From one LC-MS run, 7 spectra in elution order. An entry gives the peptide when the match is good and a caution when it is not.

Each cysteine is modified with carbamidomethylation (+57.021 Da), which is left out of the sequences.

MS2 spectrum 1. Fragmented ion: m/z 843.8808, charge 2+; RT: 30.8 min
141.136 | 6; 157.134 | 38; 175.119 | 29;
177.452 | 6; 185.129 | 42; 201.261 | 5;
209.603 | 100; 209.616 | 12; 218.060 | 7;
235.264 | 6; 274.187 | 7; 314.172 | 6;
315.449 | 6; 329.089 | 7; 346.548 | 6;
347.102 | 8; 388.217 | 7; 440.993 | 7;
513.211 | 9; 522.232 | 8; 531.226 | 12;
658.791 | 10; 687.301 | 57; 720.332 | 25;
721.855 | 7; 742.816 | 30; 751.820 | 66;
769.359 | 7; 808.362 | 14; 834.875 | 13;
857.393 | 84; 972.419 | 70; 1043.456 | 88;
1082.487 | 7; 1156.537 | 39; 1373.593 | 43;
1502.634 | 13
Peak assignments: 157.134 [a2], 175.119 [y1], 185.129 [b2], 218.060 [internal GC], 274.187 [y2], 314.172 [b3], 347.102 [internal EGC], 513.211 [b5-H2O], 522.232 [y9++], 531.226 [b5], 658.791 [y11++], 687.301 [y12++], 720.332 [y6], 742.816 [y13-H2O++], 751.820 [y13++], 808.362 [y14++], 834.875 [precursor-H2O++], 857.393 [y7], 972.419 [y8], 1043.456 [y9], 1156.537 [y10], 1373.593 [y12], 1502.634 [y13]
Possible identities:
- ALEGCLADHN[Ammonia-loss]GEYVR - 70%
Precursor neutral mass: 1685.747 Da

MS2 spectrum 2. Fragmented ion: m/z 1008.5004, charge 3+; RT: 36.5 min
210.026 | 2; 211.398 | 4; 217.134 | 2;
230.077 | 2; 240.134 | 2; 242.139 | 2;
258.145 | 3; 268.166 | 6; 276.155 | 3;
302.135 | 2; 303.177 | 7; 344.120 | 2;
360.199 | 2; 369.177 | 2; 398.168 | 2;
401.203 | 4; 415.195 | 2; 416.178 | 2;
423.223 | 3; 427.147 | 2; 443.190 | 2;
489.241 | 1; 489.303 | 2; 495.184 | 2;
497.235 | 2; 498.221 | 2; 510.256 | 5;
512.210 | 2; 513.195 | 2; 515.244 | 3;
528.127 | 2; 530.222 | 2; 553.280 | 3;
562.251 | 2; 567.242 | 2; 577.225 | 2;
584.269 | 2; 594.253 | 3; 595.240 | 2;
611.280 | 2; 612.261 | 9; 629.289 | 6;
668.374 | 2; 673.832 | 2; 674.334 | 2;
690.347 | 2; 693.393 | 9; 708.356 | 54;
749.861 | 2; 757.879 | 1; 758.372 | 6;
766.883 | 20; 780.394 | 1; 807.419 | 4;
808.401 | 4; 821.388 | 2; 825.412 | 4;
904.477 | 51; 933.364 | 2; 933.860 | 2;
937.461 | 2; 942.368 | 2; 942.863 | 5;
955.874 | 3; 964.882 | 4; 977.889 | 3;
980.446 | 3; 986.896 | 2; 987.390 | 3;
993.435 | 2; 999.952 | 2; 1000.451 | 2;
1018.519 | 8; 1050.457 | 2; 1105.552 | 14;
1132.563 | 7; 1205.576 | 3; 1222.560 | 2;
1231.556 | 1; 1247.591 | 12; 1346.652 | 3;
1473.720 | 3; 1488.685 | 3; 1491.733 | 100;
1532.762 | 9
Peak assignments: no assignments
Possible identities: no confident match
Precursor neutral mass: 3022.479 Da

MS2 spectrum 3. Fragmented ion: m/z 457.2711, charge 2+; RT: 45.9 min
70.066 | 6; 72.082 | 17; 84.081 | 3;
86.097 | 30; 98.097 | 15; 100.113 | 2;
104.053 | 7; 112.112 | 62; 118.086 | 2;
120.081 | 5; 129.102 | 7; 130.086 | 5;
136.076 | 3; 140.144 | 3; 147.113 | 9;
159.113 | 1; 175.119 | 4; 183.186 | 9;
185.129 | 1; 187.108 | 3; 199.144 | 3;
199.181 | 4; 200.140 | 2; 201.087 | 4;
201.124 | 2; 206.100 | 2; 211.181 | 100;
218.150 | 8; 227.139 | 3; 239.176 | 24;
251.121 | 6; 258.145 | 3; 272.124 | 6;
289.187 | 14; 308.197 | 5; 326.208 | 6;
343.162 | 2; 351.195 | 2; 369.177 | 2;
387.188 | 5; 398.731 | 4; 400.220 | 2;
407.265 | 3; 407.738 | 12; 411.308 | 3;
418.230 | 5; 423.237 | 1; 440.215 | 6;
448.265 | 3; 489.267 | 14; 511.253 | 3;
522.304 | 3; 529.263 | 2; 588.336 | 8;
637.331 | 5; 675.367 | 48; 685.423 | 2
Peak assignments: 72.082 [immonium V], 84.081 [immonium K-NH3], 86.097 [immonium L/I], 98.097 [a1], 129.102 [y1-H2O], 130.086 [y1-NH3], 147.113 [y1], 159.113 [internal SV-CO], 187.108 [internal SV], 200.140 [y2-H2O], 201.087 [internal AE], 201.124 [y2-NH3], 211.181 [a2], 218.150 [y2], 239.176 [b2], 258.145 [internal SVA], 272.124 [internal AEA], 289.187 [y3], 308.197 [b3-H2O], 326.208 [b3], 343.162 [internal AEAA], 387.188 [internal SVAE], 400.220 [y4-H2O], 407.265 [b4-H2O], 418.230 [y4], 448.265 [precursor-H2O++], 489.267 [y5], 588.336 [y6], 675.367 [y7]
Possible identities:
- [Delta:H(2)C(2)]-VLSVAEAAK - 85%
Calculated mass: 912.5280 Da; Precursor error: -0.4 ppm; Matched intensity: 68%; Protein match: Ketol-acid reductoisomerase (NADP(+)) (ilvC, P29107); Species: Synechocystis sp.; Precursor neutral mass: 912.528 Da

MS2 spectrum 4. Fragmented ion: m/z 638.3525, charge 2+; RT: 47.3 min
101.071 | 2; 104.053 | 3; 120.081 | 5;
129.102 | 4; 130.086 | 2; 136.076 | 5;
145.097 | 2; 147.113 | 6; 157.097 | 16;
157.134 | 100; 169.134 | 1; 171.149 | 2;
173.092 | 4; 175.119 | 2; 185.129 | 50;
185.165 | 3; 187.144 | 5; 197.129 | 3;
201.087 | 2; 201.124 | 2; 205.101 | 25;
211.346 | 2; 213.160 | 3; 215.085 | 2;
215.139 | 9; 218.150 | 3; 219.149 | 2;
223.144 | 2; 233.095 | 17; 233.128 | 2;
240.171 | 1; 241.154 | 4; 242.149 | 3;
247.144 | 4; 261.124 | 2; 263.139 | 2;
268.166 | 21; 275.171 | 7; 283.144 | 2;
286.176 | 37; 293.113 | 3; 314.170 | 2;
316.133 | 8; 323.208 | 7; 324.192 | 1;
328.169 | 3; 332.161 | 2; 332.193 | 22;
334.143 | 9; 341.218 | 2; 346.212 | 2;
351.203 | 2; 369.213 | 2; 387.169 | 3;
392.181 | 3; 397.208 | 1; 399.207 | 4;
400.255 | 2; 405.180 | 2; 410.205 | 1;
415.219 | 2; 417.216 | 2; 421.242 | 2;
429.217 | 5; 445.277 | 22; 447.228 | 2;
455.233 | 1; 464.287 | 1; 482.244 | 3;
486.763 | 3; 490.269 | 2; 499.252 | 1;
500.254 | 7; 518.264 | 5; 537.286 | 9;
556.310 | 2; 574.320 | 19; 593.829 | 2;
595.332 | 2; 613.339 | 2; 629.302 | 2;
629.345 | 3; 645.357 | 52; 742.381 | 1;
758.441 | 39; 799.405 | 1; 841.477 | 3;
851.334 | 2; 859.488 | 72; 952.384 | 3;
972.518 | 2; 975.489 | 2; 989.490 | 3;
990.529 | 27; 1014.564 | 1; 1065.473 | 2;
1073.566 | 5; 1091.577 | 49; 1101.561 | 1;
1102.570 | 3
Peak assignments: 104.053 [immonium M], 129.102 [y1-H2O], 130.086 [y1-NH3], 147.113 [y1], 157.134 [a2], 173.092 [internal AE-CO], 185.129 [b2], 187.144 [internal IT-CO], 197.129 [internal IT-H2O], 201.087 [internal AE], 201.124 [y2-NH3], 205.101 [internal TM-CO], 215.085 [internal TM-H2O], 215.139 [internal IT], 218.150 [y2], 233.095 [internal TM], 268.166 [b3-H2O], 275.171 [y3], 286.176 [b3], 314.170 [internal LAE], 316.133 [internal TMT-H2O], 332.193 [y4], 334.143 [internal TMT], 399.207 [b4-H2O], 415.219 [internal TLAE], 417.216 [b4], 421.242 [y9-H2O++], 445.277 [y5], 447.228 [internal ITMT], 486.763 [y10-H2O++], 490.269 [a5], 500.254 [b5-H2O], 518.264 [b5], 537.286 [y11-H2O++], 556.310 [y6-H2O], 574.320 [y6], 593.829 [y12-H2O++], 613.339 [b6-H2O], 629.345 [precursor-H2O++], 645.357 [y7], 758.441 [y8], 841.477 [y9-H2O], 859.488 [y9], 972.518 [y10-H2O], 990.529 [y10], 1073.566 [y11-H2O], 1091.577 [y11]
Possible identities:
- AITMTLAELGGAK - 99%
Calculated mass: 1274.6904 Da; Precursor error: +0.0 ppm; Matched intensity: 83%; Protein match: Elongation factor Tu (tuf, P74227); Species: Synechocystis sp.; Precursor neutral mass: 1274.690 Da

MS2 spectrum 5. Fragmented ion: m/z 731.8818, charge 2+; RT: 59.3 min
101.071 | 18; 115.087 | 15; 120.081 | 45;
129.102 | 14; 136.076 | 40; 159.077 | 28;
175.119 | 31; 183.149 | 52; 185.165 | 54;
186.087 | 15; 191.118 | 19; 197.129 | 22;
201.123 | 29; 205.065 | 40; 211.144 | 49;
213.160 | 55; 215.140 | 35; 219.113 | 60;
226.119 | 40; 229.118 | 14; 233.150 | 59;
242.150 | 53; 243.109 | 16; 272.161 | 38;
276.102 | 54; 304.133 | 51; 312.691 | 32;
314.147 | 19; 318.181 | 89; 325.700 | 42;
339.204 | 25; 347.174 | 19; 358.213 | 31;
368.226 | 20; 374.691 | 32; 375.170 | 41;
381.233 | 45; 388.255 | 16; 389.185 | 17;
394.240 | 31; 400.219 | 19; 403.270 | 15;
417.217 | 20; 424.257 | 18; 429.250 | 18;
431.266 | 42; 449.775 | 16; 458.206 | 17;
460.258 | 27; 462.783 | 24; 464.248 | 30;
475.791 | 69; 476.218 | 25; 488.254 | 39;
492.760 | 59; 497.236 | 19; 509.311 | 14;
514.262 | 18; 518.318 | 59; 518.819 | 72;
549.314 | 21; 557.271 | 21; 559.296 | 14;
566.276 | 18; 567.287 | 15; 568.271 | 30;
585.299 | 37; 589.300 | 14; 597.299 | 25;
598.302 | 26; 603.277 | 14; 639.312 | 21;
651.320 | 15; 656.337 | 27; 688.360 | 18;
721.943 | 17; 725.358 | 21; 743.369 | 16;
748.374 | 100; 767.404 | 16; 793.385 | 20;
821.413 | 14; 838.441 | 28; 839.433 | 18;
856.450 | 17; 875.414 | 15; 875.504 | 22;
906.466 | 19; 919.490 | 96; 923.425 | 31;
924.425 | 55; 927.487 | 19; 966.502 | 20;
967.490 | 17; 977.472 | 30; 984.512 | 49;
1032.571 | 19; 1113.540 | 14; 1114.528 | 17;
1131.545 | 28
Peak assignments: 101.071 [immonium Q], 159.077 [b2], 215.140 [y2-H2O], 233.150 [y2], 242.150 [internal IAG], 272.161 [b3], 276.102 [internal AGM[Oxidation]], 304.133 [internal GM[Oxidation]V], 314.147 [internal QNA], 375.170 [internal AGM[Oxidation]V], 389.185 [internal IAGM[Oxidation]], 400.219 [b4], 417.217 [internal GM[Oxidation]VL], 497.236 [b5-NH3], 514.262 [b5], 567.287 [b6-H2O], 568.271 [b6-NH3], 585.299 [b6], 589.300 [y6-H2O], 639.312 [b7-NH3], 656.337 [b7], 725.358 [b8-H2O], 743.369 [b8], 838.441 [b9-H2O], 839.433 [b9-NH3], 856.450 [b9], 927.487 [b10], 966.502 [b11-H2O], 967.490 [b11-NH3], 984.512 [b11], 1113.540 [b12-H2O], 1114.528 [b12-NH3], 1131.545 [b12]
Possible identities:
- SALQNAASIAGM[Oxidation]VLT - 99%
Calculated mass: 1461.7497 Da; Precursor error: -0.5 ppm; Matched intensity: 29%; Precursor neutral mass: 1461.749 Da

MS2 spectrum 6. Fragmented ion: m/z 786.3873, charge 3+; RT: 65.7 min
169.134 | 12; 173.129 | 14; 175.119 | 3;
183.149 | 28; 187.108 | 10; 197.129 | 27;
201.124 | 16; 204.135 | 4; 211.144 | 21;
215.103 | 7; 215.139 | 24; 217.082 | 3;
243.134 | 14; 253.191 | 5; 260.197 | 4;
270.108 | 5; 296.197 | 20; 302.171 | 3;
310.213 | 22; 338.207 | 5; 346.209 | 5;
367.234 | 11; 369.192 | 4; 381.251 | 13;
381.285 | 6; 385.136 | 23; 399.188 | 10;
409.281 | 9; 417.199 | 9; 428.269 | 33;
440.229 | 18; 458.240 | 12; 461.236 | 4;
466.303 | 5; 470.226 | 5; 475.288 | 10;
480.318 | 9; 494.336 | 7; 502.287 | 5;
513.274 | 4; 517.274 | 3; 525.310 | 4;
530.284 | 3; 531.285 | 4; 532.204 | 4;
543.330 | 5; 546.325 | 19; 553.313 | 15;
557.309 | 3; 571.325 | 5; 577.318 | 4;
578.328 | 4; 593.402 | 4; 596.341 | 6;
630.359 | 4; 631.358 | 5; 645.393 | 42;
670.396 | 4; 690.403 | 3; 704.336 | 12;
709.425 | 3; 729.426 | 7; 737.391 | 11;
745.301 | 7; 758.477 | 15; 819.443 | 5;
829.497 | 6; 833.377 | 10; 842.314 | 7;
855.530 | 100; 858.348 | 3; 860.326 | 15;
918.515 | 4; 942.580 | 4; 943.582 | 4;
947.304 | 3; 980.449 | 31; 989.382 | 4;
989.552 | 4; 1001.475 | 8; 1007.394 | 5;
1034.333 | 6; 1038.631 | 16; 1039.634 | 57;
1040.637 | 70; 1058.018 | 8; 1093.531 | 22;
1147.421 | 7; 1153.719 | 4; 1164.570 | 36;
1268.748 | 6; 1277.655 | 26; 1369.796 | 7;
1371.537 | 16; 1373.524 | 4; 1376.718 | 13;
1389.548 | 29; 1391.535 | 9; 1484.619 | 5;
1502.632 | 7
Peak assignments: 201.124 [y4-NH3++], 215.139 [a2], 243.134 [b2], 260.197 [y2], 270.108 [internal PGD], 310.213 [internal PIV], 338.207 [b3-H2O], 381.251 [internal PIVA], 428.269 [y9++], 461.236 [internal D[Cation:Na]IPI], 475.288 [y5], 546.325 [y6], 553.313 [y11++], 645.393 [y7], 758.477 [y8], 855.530 [y9], 1001.475 [y19++], 1058.018 [y20++], 1371.537 [b12-H2O], 1389.548 [b12], 1484.619 [b13-H2O], 1502.632 [b13]
Possible identities:
- ELLSDYDFPGDDIPIVAGSALK, carrying a sodium ion in place of a proton (+21.982 Da) at an undetermined site - 90%
Protein match: Elongation factor Tu (tuf, P74227); Species: Synechocystis sp.; Precursor neutral mass: 2356.140 Da

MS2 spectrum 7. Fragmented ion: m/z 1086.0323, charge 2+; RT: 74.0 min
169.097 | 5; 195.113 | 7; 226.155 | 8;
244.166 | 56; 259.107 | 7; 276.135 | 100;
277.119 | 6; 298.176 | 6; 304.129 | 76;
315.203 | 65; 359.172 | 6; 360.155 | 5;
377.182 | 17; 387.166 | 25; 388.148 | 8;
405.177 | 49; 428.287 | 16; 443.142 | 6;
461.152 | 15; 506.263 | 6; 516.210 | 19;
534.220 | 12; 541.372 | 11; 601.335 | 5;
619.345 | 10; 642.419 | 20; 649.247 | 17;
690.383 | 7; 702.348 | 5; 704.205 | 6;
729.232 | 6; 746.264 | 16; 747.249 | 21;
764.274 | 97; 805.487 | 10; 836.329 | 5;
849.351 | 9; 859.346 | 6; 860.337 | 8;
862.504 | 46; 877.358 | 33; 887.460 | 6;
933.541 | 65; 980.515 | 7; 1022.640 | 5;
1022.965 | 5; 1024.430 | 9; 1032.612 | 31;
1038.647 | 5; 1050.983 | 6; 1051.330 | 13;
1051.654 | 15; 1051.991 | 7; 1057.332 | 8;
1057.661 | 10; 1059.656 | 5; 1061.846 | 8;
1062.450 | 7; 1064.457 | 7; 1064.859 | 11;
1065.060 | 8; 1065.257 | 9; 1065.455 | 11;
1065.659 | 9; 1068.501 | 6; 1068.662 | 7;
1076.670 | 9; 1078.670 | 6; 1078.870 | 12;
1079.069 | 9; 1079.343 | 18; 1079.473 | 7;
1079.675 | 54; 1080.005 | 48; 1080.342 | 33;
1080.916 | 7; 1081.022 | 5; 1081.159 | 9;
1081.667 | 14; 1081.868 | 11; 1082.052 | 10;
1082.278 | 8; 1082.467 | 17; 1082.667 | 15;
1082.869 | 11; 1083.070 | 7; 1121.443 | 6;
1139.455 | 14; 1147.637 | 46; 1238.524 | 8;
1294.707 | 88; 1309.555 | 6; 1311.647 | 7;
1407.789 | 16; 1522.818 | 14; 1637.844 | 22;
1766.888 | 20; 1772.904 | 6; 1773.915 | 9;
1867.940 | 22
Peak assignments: 169.097 [internal AP], 226.155 [y2-H2O], 244.166 [y2], 276.135 [a2], 298.176 [y3-NH3], 304.129 [b2], 315.203 [y3], 377.182 [a3], 387.166 [b3-H2O], 388.148 [b3-NH3], 405.177 [b3], 428.287 [y4], 461.152 [internal TEDD], 516.210 [b4-H2O], 534.220 [b4], 541.372 [y5], 642.419 [y6], 649.247 [b5], 746.264 [b6-H2O], 747.249 [b6-NH3], 764.274 [b6], 805.487 [y7], 859.346 [b7-H2O], 860.337 [b7-NH3], 862.504 [y8], 877.358 [b7], 933.541 [y9], 1024.430 [b8], 1032.612 [y10], 1121.443 [b9-H2O], 1139.455 [b9], 1147.637 [y11], 1238.524 [b10], 1294.707 [y12], 1309.555 [b11], 1407.789 [y13], 1522.818 [y14], 1637.844 [y15], 1766.888 [y16], 1867.940 [y17]
Possible identities:
- [Delta:H(2)C(2)]-NYTEDDIFDVAGYTLIAPK - 60%
Precursor neutral mass: 2170.050 Da

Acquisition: The biological source of the sample is Synechocystis sp. PCC 6803 substr. GT-I. Recorded for this sample: strain: PCC 6803 substrain GT-I; material: cells; medium: BG-11; setting: turbidostat photobioreactor, artificial day-night light regime, 7% CO2. Protease for the digest: trypsin. Spectra from Q Exactive HF, fragmentation method HCD.